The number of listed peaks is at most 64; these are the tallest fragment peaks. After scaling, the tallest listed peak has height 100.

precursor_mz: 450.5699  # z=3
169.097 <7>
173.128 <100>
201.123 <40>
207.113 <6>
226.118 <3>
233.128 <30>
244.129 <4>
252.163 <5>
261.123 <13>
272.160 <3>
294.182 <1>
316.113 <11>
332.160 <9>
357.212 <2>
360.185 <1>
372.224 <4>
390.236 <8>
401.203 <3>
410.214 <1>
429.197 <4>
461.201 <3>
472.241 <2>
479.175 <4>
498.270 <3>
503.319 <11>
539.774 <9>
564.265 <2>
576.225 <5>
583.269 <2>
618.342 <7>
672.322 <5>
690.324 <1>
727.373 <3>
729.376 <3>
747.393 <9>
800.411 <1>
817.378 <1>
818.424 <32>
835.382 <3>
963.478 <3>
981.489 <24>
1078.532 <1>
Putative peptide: SLAPYAEDLKDK
Est. probability: 0.99
Molecular formula: C60H96N14O21 | Calculated mass: 1348.6874 Da | Explained intensity: 91% | Bonds covered: 8 of 11 | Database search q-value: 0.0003 | Neutral mass: 1348.688 Da | Order taken from the database: S1-L2, K10-K12
Peak labels:
- y3 +KDK, 390.236
- y4 +L, 503.319
- y4^2+, 252.163
- y5 +D, 618.342
- y6 +E, 747.393
- y7 +A, 818.424
- y8 +Y, 981.489
- y9 +P, 1078.532
- y9^2+, 539.774
- y9^3+, 360.185
- b2 +SL, 201.123
- b3 +A, 272.160
- y2-18, 244.129
- y3-18, 372.224
- y6-18, 729.376
- y7-18, 800.411
- y7-17^2+, 401.203
- y8-18, 963.478
- a2, 173.128
- internal AP, 169.097
- internal PY-28, 233.128
- internal PY, 261.123
- internal AED, 316.113
- internal APY, 332.160
- internal DLK, 357.212
- internal AEDL, 429.197
- internal PYAE, 461.201
- internal DLKD, 472.241
- internal YAED, 479.175

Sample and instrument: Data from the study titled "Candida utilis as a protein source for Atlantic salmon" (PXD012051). The sample was obtained from Salmo salar. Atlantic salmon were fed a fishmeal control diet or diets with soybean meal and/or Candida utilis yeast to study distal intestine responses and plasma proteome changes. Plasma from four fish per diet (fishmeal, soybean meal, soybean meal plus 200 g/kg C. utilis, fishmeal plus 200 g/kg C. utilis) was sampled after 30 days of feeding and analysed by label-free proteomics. Recorded for this sample: material: blood plasma. Enzyme used for proteolysis: trypsin. Spectrometer: Q Exactive.